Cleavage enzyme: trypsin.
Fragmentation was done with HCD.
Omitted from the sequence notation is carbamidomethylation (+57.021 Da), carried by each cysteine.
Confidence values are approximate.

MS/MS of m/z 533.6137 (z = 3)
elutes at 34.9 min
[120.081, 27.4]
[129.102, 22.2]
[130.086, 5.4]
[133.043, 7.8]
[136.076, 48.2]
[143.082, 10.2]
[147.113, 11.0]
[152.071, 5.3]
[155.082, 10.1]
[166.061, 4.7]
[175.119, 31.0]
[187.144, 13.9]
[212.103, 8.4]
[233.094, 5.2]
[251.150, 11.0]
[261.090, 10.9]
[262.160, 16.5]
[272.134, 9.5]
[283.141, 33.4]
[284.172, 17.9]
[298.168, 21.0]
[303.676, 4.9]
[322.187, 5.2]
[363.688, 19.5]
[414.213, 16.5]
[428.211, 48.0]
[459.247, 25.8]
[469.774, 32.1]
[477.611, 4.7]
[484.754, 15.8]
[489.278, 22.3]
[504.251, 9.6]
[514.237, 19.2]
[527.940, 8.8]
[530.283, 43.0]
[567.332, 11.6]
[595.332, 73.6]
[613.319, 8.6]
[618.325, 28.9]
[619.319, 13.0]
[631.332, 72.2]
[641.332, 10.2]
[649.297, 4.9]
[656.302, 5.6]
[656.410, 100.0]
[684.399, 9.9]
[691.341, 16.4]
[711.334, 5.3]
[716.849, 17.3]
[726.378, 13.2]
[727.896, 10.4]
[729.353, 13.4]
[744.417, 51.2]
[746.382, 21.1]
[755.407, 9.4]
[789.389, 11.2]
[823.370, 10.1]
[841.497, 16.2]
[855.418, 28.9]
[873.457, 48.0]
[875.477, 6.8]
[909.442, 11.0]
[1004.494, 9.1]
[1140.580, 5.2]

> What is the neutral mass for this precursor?
1597.819 Da, obtained as 3 × (m/z − 1.00728).

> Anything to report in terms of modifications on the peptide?
None to report.

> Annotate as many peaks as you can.
ion	m/z
y1 +R	175.119
y2 +F	322.187
y3 +H	459.247
y4 +A	530.283
y5 +T	631.332
y6 +L	744.417
y7 +E	873.457
y8 +M	1004.494
b5	595.332
b5^2	298.168
b6 +M	726.378
b6^2	363.688
b7 +E	855.418
b7^2	428.211
b8^2 +L	484.754
b10 +TA	1140.580
y5-H2O	613.319
a2	187.144
prec-NH3^3	527.940
internal-ME-CO	233.094
internal-ME	261.090
Imm-F	120.081

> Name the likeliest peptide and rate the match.
TLRSHMELTAHFR, almost certain, 99%

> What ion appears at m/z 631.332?
The ion at m/z 631.332 is y5, corresponding to the last 5 residues (TAHFR), charge 1+.

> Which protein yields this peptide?
E3 SUMO-protein ligase ZNF451 (ZNF451, Q9Y4E5), residues 323 to 335.